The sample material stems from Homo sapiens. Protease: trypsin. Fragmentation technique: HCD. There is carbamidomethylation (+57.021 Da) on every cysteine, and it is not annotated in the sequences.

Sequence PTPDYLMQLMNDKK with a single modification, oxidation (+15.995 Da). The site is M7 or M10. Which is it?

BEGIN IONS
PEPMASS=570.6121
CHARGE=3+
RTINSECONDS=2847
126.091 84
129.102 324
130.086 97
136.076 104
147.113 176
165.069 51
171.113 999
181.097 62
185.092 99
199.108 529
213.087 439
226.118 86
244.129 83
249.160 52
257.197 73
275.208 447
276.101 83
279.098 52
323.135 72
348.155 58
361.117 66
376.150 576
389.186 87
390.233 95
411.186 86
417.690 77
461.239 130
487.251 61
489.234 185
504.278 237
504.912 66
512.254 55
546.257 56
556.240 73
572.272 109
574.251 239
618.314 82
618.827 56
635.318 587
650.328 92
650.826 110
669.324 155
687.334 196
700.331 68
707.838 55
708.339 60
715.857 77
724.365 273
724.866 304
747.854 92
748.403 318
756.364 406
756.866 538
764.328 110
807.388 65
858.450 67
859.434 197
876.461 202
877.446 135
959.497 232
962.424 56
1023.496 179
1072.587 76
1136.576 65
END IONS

Checked against y5+ at 635.318, y6+ at 748.403 and y7+ at 876.461: M7 fits, no fit for M10. M7 bears the modification, and the peptide is PTPDYLM(+15.99)QLMNDKK.

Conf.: 0.99
Assignments:
| m/z | ion |
|---|---|
| 147.113 | y1+ |
| 275.208 | y2+ |
| 390.233 | y3+ |
| 504.278 | y4+ |
| 635.318 | y5+ |
| 748.403 | y6+ |
| 876.461 | y7+ |
| 1023.496 | y8+ |
| 512.254 | y8++ |
| 1136.576 | y9+ |
| 650.328 | y10++ |
| 707.838 | y11++ |
| 756.364 | y12++ |
| 199.108 | b2+ |
| 411.186 | b4+ |
| 574.251 | b5+ |
| 687.334 | b6+ |
| 962.424 | b8+ |
| 129.102 | y1-H2O+ |
| 130.086 | y1-NH3+ |
| 257.197 | y2-H2O+ |
| 487.251 | y4-NH3+ |
| 244.129 | y4-NH3++ |
| 858.450 | y7-H2O+ |
| 859.434 | y7-NH3+ |
| 959.497 | y8-CH4SO+ |
| 1072.587 | y9-CH4SO+ |
| 724.365 | y12-CH4SO++ |
| 747.854 | y12-NH3++ |
| 181.097 | b2-H2O+ |
| 556.240 | b5-H2O+ |
| 669.324 | b6-H2O+ |
| 171.113 | a2+ |
| 546.257 | a5+ |
| 185.092 | internal-PD-CO |
| 213.087 | internal-PD |
| 276.101 | internal-M(+15.99)Q |
| 279.098 | internal-DY |
| 361.117 | internal-MND |
| 376.150 | internal-PDY |
| 389.186 | internal-LM(+15.99)Q |
| 489.234 | internal-PDYL |
| 764.328 | internal-PDYLM(+15.99)Q |
| 136.076 | imm(Y) |
| 650.826 | y10++ isotope |
| 708.339 | y11++ isotope |
| 724.866 | y12-CH4SO++ isotope |
| 756.866 | y12++ isotope |